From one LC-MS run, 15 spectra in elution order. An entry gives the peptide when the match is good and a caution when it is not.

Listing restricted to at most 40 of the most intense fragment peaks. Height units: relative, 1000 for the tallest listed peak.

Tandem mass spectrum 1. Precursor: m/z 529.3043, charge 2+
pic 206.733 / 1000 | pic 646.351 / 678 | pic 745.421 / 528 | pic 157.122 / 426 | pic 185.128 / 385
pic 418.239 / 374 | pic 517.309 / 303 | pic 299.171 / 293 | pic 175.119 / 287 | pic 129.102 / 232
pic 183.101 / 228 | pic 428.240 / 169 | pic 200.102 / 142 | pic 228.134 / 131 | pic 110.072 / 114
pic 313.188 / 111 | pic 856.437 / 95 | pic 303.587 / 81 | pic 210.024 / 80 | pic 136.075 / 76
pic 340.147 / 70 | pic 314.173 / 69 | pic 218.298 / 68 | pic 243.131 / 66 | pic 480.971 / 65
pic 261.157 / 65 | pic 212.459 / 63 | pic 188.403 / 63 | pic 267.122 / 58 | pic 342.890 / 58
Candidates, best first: {"LAQVEVGSVR": 0.99}
Theoretical neutral mass: 1056.5928 Da; Taxon: Pyrococcus furiosus; Neutral mass: 1056.594 Da; Residues whose order the peaks leave open: L1-A2, G7-V9
Annotated peaks: 175.119 = y1, 185.128 = b2, 200.102 = internal AQ, 228.134 = internal QV, 299.171 = internal AQV, 313.188 = b3, 418.239 = y4, 428.240 = y8-H2O++, 517.309 = y5, 646.351 = y6, 745.421 = y7

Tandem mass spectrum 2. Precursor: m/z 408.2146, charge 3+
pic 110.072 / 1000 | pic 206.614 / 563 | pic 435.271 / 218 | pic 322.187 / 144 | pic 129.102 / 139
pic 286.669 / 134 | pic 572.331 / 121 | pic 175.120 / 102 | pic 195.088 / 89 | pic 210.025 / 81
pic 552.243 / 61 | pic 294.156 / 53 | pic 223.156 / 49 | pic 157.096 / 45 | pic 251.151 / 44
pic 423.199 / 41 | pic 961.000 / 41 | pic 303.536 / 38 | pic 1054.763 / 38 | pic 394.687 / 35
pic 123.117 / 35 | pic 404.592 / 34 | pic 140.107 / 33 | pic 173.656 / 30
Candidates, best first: {"HGVEEVHIFR": 0.99}
Theoretical neutral mass: 1221.6255 Da; Taxon: Pyrococcus furiosus; Neutral mass: 1221.622 Da; Residues whose order the peaks leave open: H1-G2
Annotated peaks: 110.072 = immonium H, 129.102 = internal GV-CO, 157.096 = internal GV, 175.120 = y1, 195.088 = b2, 223.156 = internal HI-CO, 251.151 = internal HI, 286.669 = y4++, 294.156 = b3, 322.187 = y2, 394.687 = b7++, 423.199 = b4, 435.271 = y3, 552.243 = b5, 572.331 = y4

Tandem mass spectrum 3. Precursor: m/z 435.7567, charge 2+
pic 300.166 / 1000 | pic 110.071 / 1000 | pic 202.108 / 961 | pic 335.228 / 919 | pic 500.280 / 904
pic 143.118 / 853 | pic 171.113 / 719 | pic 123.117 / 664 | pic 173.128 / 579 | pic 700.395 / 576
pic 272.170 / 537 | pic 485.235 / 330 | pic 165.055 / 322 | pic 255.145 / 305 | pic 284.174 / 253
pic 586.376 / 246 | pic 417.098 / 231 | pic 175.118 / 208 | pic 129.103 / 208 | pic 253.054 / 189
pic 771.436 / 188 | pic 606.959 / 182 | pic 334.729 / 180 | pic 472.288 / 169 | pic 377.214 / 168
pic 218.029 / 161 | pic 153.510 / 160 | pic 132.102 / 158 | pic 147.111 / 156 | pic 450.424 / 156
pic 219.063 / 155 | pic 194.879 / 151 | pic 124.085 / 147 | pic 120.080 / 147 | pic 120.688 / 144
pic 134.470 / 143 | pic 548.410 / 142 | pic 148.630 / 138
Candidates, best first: unassigned
Neutral mass: 869.499 Da

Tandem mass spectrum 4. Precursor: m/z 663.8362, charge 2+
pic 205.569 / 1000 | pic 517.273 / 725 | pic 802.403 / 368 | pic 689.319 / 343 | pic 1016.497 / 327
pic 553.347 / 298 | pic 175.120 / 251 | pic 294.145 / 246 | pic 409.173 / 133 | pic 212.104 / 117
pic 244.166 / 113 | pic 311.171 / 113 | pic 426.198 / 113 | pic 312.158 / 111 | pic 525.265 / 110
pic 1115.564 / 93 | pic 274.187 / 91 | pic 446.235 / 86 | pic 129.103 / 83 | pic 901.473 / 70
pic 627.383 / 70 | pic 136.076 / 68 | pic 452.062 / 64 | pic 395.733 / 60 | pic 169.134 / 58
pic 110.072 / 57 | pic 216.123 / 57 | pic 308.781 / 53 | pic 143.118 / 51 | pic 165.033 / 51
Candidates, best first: {"NPVDVIGDAPSSR": 0.99}
Theoretical neutral mass: 1325.6575 Da; Taxon: Pyrococcus furiosus; Neutral mass: 1325.658 Da; Residues whose order the peaks leave open: N1-P2, G7-D8, P10-S12
Annotated peaks: 175.120 = y1, 212.104 = b2, 294.145 = b3-NH3, 311.171 = b3, 409.173 = b4-NH3, 426.198 = b4, 446.235 = y4, 517.273 = y5, 525.265 = b5, 689.319 = y7, 802.403 = y8, 901.473 = y9, 1016.497 = y10, 1115.564 = y11

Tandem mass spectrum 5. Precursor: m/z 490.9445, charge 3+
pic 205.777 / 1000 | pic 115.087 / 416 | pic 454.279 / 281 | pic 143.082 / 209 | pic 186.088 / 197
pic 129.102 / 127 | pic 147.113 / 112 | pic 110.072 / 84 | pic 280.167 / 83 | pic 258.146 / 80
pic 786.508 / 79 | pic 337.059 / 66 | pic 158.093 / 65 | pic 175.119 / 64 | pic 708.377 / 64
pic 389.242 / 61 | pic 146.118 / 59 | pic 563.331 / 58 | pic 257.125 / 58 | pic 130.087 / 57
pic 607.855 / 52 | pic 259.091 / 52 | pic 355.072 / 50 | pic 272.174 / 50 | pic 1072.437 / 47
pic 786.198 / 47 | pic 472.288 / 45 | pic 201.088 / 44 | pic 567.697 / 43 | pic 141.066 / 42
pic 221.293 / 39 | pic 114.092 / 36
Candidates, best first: {"AANAEEVGKIVIEK": 0.90}
Theoretical neutral mass: 1469.8090 Da; Taxon: Pyrococcus furiosus; Neutral mass: 1469.812 Da; Residues whose order the peaks leave open: A4-V7, G8-V11, I12-E13
Annotated peaks: 115.087 = a2, 129.102 = y1-H2O, 130.087 = y1-NH3, 143.082 = b2, 147.113 = y1, 257.125 = b3, 258.146 = y2-H2O, 389.242 = y3, 563.331 = y10-H2O++, 607.855 = y11++, 786.508 = y7

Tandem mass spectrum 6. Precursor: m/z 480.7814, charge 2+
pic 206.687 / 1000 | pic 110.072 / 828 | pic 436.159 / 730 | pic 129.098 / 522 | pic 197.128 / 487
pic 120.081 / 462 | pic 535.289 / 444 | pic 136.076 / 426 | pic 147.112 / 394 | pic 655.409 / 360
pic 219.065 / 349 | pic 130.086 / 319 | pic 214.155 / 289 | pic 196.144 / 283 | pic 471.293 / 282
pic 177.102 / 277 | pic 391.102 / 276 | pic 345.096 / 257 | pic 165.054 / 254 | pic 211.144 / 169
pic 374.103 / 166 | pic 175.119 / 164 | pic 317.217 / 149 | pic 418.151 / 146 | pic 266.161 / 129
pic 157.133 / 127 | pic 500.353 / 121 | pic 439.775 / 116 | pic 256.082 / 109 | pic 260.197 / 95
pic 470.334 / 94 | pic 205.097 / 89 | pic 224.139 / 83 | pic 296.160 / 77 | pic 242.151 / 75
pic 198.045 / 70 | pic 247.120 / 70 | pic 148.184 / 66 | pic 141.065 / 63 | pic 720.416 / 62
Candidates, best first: {"QLAIAM[Oxidation]GLK": 0.85}
Theoretical neutral mass: 959.5474 Da; Taxon: Pyrococcus furiosus; Neutral mass: 959.548 Da; Residues whose order the peaks leave open: Q1-L2, A3-I4, A5-M6
Annotated peaks: 130.086 = y1-NH3, 147.112 = y1, 214.155 = a2, 224.139 = b2-H2O, 242.151 = b2, 260.197 = y2, 296.160 = b3-NH3, 317.217 = y3, 471.293 = y5-CH4SO, 535.289 = y5, 655.409 = y7-CH4SO

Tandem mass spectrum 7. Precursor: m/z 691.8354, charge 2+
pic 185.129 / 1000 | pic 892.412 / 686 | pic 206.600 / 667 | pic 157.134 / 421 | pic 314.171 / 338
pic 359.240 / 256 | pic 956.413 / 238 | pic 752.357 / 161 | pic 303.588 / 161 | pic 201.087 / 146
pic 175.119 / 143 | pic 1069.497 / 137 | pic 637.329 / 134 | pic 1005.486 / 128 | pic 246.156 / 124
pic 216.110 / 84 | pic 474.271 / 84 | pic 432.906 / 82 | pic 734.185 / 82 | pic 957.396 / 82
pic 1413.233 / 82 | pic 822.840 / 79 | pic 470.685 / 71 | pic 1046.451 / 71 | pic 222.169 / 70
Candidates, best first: {"LAELGM[Oxidation]DYDIAR": 0.99}
Theoretical neutral mass: 1381.6548 Da; Neutral mass: 1381.656 Da; Residues whose order the peaks leave open: L1-A2, G5-M6
Annotated peaks: 157.134 = a2, 175.119 = y1, 185.129 = b2, 201.087 = internal AE, 246.156 = y2, 314.171 = b3, 359.240 = y3, 474.271 = y4, 637.329 = y5, 752.357 = y6, 892.412 = y8-CH4SO, 956.413 = y8, 1069.497 = y9

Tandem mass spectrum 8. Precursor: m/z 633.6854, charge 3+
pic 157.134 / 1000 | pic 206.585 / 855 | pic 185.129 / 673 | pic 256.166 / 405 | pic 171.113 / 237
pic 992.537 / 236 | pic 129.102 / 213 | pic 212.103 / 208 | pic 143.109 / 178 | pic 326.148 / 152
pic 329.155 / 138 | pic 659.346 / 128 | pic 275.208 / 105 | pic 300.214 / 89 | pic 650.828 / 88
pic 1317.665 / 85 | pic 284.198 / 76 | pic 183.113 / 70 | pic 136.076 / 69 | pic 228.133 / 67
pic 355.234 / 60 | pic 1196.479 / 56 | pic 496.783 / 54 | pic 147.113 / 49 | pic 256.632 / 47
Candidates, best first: {"AIAVINPNNPTGALYDKK": 0.90}
Theoretical neutral mass: 1898.0262 Da; Taxon: Pyrococcus furiosus; Neutral mass: 1898.034 Da; Residues whose order the peaks leave open: A1-I2, I5-N6, P7-N9, P10-D16
Annotated peaks: 129.102 = y1-H2O, 136.076 = immonium Y, 147.113 = y1, 157.134 = a2, 171.113 = internal AV, 185.129 = b2, 212.103 = internal NP, 228.133 = internal IN, 256.166 = b3, 275.208 = y2, 284.198 = internal IAV, 326.148 = internal NPN, 355.234 = b4, 650.828 = y12-NH3++, 659.346 = y12++, 992.537 = y9

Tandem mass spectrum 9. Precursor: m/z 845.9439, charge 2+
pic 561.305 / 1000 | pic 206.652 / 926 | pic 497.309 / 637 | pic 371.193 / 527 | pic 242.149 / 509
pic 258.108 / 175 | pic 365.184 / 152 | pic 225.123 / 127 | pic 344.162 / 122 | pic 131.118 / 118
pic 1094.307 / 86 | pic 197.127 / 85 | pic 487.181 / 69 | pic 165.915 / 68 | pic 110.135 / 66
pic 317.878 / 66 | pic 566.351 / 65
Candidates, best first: {"IQEIM[Oxidation]DAVTIPVM[Oxidation]AK": 0.90}
Theoretical neutral mass: 1689.8681 Da; Taxon: Pyrococcus furiosus; Neutral mass: 1689.873 Da; Residues whose order the peaks leave open: I1-Q2, I4-I10, P11-V12, M13-K15
Annotated peaks: 197.127 = internal PV, 225.123 = b2-NH3, 242.149 = b2, 258.108 = internal QE, 344.162 = internal PVM[Oxidation], 365.184 = y3, 371.193 = b3, 497.309 = y5-CH4SO, 561.305 = y5

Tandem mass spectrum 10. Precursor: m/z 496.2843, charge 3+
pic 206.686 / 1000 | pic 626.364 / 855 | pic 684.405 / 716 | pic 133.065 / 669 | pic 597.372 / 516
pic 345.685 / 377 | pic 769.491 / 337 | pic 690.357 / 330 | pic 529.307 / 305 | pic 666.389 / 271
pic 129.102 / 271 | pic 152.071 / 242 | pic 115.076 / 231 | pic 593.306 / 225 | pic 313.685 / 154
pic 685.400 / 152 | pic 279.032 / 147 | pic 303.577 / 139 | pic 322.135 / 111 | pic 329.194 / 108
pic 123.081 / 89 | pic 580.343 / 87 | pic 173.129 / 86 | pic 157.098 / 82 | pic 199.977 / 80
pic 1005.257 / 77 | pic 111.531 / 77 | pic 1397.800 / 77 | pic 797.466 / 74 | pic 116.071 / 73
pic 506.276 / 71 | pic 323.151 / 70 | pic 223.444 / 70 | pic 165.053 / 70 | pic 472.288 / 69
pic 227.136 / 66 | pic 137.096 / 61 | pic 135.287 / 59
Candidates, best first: {"RLVIDSIPSIAM[Oxidation]R": 0.90}
Theoretical neutral mass: 1485.8337 Da; Taxon: Pyrococcus furiosus; Neutral mass: 1485.831 Da; Residues whose order the peaks leave open: R1-D5, I10-R13
Annotated peaks: 313.685 = y6-CH4SO++, 329.194 = y3-CH4SO, 345.685 = y6++, 506.276 = y4, 529.307 = y5-CH4SO, 580.343 = b5-NH3, 593.306 = y5, 597.372 = b5, 626.364 = y6-CH4SO, 666.389 = b6-H2O, 684.405 = b6, 690.357 = y6

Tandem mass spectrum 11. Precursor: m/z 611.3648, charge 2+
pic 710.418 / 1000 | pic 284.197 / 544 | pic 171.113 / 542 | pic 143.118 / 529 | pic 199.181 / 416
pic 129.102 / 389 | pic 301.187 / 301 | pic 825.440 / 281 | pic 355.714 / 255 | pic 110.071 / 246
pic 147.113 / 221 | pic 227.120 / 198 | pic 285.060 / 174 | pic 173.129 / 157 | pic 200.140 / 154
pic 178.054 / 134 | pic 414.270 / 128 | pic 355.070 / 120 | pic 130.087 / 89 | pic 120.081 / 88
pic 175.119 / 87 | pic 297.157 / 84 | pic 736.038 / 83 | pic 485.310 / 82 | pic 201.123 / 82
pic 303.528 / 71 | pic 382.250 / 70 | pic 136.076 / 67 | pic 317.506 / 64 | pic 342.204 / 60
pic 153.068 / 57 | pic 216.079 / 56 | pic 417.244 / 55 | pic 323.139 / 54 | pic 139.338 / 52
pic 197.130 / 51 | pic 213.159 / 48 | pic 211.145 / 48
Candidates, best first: {"GILIDPGAALGPK": 0.99}
Theoretical neutral mass: 1220.7129 Da; Taxon: Pyrococcus furiosus; Neutral mass: 1220.715 Da; Residues whose order the peaks leave open: G1-I2, P6-A8, G11-P12
Annotated peaks: 129.102 = y1-H2O, 130.087 = y1-NH3, 143.118 = a2, 147.113 = y1, 171.113 = b2, 284.197 = b3, 297.157 = internal PGAA, 301.187 = y3, 342.204 = internal LID, 355.714 = y8++, 414.270 = y4, 485.310 = y5, 710.418 = y8, 825.440 = y9

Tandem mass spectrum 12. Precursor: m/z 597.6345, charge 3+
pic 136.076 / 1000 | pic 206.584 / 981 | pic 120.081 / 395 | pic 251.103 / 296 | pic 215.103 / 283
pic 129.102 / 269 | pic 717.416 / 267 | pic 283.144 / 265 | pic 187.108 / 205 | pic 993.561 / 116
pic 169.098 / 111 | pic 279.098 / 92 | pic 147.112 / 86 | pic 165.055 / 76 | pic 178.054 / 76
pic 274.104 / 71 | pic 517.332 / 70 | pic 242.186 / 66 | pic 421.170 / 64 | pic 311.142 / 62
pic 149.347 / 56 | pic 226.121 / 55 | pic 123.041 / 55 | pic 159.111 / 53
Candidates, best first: {"VDYFSGEYIAEELKK": 0.90}
Theoretical neutral mass: 1789.8774 Da; Taxon: Pyrococcus furiosus; Neutral mass: 1789.882 Da; Residues whose order the peaks leave open: V1-D2, Y3-E7, Y8-I9, A10-E11, E12-K14
Annotated peaks: 120.081 = immonium F, 129.102 = y1-H2O, 136.076 = immonium Y, 147.112 = y1, 187.108 = a2, 215.103 = b2, 242.186 = internal LK, 251.103 = internal DY-CO, 274.104 = internal SGE, 279.098 = internal DY, 421.170 = internal FSGE, 517.332 = y4, 717.416 = y6, 993.561 = y8

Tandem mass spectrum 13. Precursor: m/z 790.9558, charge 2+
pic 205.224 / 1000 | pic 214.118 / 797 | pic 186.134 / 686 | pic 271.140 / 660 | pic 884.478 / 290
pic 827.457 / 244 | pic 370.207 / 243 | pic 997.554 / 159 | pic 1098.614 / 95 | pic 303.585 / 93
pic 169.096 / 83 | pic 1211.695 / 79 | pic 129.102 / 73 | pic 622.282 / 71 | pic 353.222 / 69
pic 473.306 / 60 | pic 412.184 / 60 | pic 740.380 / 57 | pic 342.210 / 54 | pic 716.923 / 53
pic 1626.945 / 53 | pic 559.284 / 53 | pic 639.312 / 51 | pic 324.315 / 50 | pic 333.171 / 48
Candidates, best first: {"NVGVLTIGPAGENLVK": 0.99}
Theoretical neutral mass: 1579.8934 Da; Neutral mass: 1579.897 Da; Residues whose order the peaks leave open: N1-V2, P9-E12, N13-K16
Annotated peaks: 129.102 = y1-H2O, 169.096 = internal PA, 214.118 = b2, 271.140 = b3, 342.210 = a4, 370.207 = b4, 473.306 = y4, 827.457 = y8, 884.478 = y9, 997.554 = y10, 1098.614 = y11, 1211.695 = y12

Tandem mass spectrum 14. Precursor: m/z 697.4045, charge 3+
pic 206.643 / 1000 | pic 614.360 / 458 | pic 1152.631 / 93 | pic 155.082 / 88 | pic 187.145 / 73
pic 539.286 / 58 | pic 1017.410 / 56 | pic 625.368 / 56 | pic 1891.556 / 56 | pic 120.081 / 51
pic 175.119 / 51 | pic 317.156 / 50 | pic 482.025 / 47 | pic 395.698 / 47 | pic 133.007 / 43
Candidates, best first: {"TIKAPTLNVPGLGVDPLTQR": 0.60}
Neutral mass: 2089.192 Da
Annotated peaks: 175.119 = y1, 187.145 = a2, 539.286 = internal PGLGVD, 614.360 = y5, 1152.631 = y11

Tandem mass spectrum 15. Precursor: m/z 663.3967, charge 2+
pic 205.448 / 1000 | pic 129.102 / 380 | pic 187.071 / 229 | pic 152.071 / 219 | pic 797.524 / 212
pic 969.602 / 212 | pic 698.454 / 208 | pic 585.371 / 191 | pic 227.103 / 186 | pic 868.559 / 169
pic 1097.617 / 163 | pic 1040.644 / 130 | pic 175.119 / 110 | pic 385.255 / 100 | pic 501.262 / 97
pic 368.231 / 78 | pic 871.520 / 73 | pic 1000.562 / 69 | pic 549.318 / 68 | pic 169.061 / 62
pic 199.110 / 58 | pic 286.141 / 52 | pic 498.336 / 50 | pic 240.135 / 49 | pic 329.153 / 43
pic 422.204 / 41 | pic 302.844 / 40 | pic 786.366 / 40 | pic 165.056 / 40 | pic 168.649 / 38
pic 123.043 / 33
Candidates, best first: {"EGVATAVLSIPIR": 0.99}
Theoretical neutral mass: 1324.7715 Da; Taxon: Pyrococcus furiosus; Neutral mass: 1324.779 Da; Residues whose order the peaks leave open: E1-G2, P11-I12
Annotated peaks: 169.061 = b2-H2O, 175.119 = y1, 187.071 = b2, 286.141 = b3, 368.231 = y3-NH3, 385.255 = y3, 498.336 = y4, 585.371 = y5, 698.454 = y6, 797.524 = y7, 868.559 = y8, 969.602 = y9, 1040.644 = y10

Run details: Sampled organism(s): Pyrococcus furiosus. Experimental condition: strain: HisOnly; material: His-tag affinity eluate from cell lysate; genotype: plasmid expressing 6xHis-tag only; treatment: pulldown bait: His-tag only (control); time: 12 hours growth; medium: half-strength SME with yeast extract, peptone, pyruvate; setting: 95 °C, anaerobic. Digested with trypsin. Data acquired on Q Exactive HF.